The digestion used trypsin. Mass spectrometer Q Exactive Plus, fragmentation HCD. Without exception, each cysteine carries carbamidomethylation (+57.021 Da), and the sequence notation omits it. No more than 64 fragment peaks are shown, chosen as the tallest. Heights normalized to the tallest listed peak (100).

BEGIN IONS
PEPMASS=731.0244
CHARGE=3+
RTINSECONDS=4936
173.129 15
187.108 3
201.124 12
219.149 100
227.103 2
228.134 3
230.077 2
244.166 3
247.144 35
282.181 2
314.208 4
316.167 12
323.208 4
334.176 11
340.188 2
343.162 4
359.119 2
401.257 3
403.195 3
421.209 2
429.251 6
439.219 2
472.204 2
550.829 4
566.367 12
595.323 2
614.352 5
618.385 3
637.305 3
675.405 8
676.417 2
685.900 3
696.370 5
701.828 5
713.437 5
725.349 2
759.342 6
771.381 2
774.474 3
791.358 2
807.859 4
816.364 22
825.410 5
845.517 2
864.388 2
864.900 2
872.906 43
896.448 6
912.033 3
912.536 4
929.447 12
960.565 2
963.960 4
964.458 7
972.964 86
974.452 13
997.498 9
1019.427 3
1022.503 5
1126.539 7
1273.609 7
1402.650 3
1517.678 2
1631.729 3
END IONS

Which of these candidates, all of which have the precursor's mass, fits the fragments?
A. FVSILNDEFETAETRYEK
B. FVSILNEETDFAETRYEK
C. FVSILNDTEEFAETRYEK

Which one? A, FVSILNDEFETAETRYEK. Count the b and y ions that match: 21 for A, 15 for B and 17 for C.

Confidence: 99%
Assigned peaks:
219.15	a2
972.96	y16(2+)
872.91	y14(2+)
247.14	b2
816.36	y13(2+)
173.13	internal-SI-CO
316.17	b3-H2O
201.12	internal-SI
929.45	y15(2+)
334.18	b3
997.50	y8
1126.54	y9
964.46	y16-NH3(2+)
1273.61	y10
896.45	y7
429.25	b4-H2O
759.34	y12(2+)
1022.50	y17(2+)
696.37	y5
701.83	y11(2+)
825.41	y6
963.96	y16-H2O(2+)
314.21	internal-SIL
343.16	internal-LND
1402.65	y11
228.13	internal-LN
187.11	internal-VS
1631.73	y13
637.31	y10(2+)
439.22	y3
1517.68	y12
359.12	internal-NDE
421.21	y3-H2O
864.39	y14-NH3(2+)
595.32	y4
725.35	parent-NH3(3+)
230.08	internal-ND
472.20	internal-LNDE